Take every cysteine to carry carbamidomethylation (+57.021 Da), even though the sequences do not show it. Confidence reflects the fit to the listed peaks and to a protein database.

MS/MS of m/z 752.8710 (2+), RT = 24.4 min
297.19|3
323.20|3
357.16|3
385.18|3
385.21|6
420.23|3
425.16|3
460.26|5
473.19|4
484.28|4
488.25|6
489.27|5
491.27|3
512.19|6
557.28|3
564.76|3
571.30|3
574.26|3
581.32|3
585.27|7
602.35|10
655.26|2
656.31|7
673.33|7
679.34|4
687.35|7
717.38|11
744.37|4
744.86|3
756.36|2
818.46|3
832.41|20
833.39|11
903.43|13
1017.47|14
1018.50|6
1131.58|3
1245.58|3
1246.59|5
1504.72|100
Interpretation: MKDLNAN[Deamidated]DLEAAAK
Confidence: 50%
Not ruled out: MKDLNAN[Deamidated]DIEAAAK (50%)
Ions assigned (first sequence): 1504.72 [precursor]; 832.41 [y8]; 1017.47 [y10]; 903.43 [y9]; 717.38 [y7]; 602.35 [y6]; 687.35 [y13^2]; 585.27 [b5-NH3]; 656.31 [b6-NH3]; 673.33 [b6]; 488.25 [b4]; 385.21 [int LEAA]; 1246.59 [y12 isotope]; 460.26 [a4]; 489.27 [y5]; 744.37 [precursor-NH3^2]; 357.16 [b3-H2O]; 1245.58 [y12]; 557.28 [y11-NH3^2]

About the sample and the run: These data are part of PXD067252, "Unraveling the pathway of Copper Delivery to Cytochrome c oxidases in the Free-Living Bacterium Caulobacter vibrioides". Sample source (organism): Caulobacter vibrioides NA1000. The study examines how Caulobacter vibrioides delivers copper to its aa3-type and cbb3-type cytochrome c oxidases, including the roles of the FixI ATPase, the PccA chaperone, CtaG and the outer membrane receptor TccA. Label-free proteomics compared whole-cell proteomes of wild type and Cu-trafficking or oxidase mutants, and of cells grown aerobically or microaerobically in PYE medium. Sample conditions: strain: NA1000; material: whole cells. The peptides come from proteins digested with trypsin. MS/MS acquired on timsTOF Pro.